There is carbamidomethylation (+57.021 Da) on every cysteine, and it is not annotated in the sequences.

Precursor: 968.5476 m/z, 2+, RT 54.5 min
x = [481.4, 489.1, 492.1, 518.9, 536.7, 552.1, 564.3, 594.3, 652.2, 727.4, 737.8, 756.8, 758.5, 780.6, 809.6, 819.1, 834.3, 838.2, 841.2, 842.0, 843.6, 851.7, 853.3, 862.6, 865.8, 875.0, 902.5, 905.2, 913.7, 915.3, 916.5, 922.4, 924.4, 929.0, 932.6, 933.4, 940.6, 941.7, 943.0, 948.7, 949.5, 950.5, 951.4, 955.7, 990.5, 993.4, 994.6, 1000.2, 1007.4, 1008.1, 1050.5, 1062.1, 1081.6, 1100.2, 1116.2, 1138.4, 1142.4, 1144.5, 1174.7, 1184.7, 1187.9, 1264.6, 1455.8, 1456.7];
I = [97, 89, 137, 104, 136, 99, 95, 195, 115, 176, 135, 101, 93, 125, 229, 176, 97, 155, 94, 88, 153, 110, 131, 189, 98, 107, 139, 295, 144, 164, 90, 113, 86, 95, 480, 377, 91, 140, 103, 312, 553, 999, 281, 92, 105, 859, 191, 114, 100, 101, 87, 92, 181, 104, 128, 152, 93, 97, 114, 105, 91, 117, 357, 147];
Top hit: GPNIVGPYGLLQPIADALK
Posterior probability: 0.50
Other candidates: -
Fragment assignments:
727.4,y7
1081.6,y10
1455.8,y14
481.4,b5
950.5,b10-H2O or y9-H2O
1456.7,y14 isotope

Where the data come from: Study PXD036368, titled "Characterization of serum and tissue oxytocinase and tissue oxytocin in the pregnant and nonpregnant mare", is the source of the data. Taxonomy: Equus caballus. Enzyme: trypsin. Recorded on Orbitrap Fusion. Expect fragment mass errors of up to 0.5 m/z.